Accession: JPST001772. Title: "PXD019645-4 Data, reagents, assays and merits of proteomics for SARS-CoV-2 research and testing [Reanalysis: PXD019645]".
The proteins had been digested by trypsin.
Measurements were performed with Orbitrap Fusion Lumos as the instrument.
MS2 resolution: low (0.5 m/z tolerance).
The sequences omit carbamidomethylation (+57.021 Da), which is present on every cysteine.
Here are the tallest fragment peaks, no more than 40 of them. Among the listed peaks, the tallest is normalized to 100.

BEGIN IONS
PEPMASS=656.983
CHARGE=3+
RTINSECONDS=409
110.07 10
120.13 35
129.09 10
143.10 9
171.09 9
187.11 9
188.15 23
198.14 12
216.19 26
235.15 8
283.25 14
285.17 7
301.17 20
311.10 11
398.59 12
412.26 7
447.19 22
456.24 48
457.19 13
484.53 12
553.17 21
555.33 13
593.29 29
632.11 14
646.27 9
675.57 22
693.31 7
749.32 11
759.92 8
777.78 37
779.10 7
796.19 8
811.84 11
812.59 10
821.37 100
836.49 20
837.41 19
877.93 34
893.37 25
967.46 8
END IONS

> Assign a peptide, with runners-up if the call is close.
NTLSGFSSAHMGSHVPSPR
Reliability: 99%

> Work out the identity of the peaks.
456.24 = y4 | 555.33 = y5 | 836.49 = y8 | 967.46 = y9 | 484.53 = y9^2+ | 553.17 = y10^2+ | 632.11 = y12^2+ | 675.57 = y13^2+ | 777.78 = y15^2+ | 821.37 = y16^2+ | 216.19 = b2 | 198.14 = b2-H2O | 188.15 = a2 | 301.17 = a3 | 110.07 = imm. H | 120.13 = imm. F | 457.19 = y4 isotope

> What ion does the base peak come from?
m/z 821.37 = y16^2+; the last 16 residues (SGFSSAHMGSHVPSPR), charge 2+.

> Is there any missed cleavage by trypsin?
Zero missed sites.

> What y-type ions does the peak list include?
y4, y5, y8, y9, y10, y12, y13, y15 and y16.

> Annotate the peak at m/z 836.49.
The peak at m/z 836.49 is assigned to y8, which represents the last 8 residues (GSHVPSPR), charge 1+.